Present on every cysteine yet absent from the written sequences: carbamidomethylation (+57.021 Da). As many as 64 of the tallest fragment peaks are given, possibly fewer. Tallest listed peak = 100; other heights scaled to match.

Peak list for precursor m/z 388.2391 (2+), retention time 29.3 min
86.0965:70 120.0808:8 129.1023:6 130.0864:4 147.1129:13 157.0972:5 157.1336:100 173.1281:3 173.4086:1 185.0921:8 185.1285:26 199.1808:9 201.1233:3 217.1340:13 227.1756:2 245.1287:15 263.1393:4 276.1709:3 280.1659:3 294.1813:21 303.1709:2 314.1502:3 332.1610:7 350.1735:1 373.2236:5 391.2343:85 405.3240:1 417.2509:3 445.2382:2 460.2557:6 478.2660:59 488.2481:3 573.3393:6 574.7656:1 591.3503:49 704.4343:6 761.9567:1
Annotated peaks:
- 147.1129: y1
- 294.1813: y2
- 391.2343: y3
- 478.2660: y4
- 591.3503: y5
- 704.4343: y6
- 185.1285: b2
- 129.1023: y1-H2O
- 130.0864: y1-NH3
- 276.1709: y2-H2O
- 373.2236: y3-H2O
- 460.2557: y4-H2O
- 573.3393: y5-H2O
- 157.1336: a2
- 157.0972: SP-CO internal
- 173.1281: IS-CO internal
- 185.0921: SP internal
- 199.1808: LI-CO internal
- 201.1233: IS internal
- 217.1340: PF-CO internal
- 227.1756: LI internal
- 245.1287: PF internal
- 314.1502: SPF-H2O internal
- 332.1610: SPF internal
- 86.0965: Imm-L/I
- 120.0808: Imm-F
Ranked matches: {"ALISPFK": "99%"}
Molecular formula: C38H62N8O9 | Theoretical neutral mass: 774.4640 Da | Error: -0.4 ppm | Matched intensity: 96% | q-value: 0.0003 | Protein: Ycf48-like protein (FEAC_23920, A0A0D8FUA9) | Location: 121-127 | Residues the ladder does not order: none

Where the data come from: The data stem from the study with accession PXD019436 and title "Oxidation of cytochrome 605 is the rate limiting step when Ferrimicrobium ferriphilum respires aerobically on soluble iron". The sample was obtained from Ferrimicrobium acidiphilum DSM 19497. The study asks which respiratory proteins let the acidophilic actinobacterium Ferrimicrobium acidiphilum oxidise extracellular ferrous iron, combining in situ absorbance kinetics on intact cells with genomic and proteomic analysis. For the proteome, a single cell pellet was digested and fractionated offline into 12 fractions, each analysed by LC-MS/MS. Experimental condition: strain: DSM 19497; material: cells. Protein cleavage by trypsin. Instrument and fragmentation method: Orbitrap Fusion, HCD.